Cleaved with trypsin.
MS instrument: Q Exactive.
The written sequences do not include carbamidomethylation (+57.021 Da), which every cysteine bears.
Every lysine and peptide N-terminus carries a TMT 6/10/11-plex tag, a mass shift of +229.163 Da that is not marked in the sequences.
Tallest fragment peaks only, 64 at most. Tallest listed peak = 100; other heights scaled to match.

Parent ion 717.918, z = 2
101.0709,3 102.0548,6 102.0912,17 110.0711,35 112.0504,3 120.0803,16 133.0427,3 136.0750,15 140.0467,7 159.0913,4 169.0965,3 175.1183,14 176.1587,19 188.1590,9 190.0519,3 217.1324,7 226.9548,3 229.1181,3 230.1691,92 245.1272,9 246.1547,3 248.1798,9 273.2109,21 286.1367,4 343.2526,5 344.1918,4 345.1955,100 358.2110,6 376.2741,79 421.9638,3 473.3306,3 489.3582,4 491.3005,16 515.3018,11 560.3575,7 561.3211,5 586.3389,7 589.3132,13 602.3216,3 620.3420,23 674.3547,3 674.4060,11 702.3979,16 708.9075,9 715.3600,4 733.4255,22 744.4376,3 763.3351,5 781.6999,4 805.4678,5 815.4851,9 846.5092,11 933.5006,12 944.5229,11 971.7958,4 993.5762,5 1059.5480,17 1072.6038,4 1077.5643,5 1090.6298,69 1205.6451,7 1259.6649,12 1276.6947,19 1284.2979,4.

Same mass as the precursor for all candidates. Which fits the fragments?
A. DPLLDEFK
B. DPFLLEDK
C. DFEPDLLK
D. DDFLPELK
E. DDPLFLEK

Candidate B, DPFLLEDK.

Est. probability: 99%
Peak labels: 376.2741 -> y1; 491.3005 -> y2; 620.3420 -> y3; 733.4255 -> y4; 846.5092 -> y5; 993.5762 -> y6; 1090.6298 -> y7; 345.1955 -> b1; 589.3132 -> b3; 702.3979 -> b4; 815.4851 -> b5; 944.5229 -> b6; 1059.5480 -> b7; 358.2110 -> y4-H2O++; 561.3211 -> a3; 674.4060 -> a4; 708.9075 -> p-H2O++; 217.1324 -> int PF-CO; 245.1272 -> int PF; 715.3600 -> int PFLLED; 102.0548 -> Imm-E; 120.0803 -> Imm-F; 230.1691 -> cleaved tag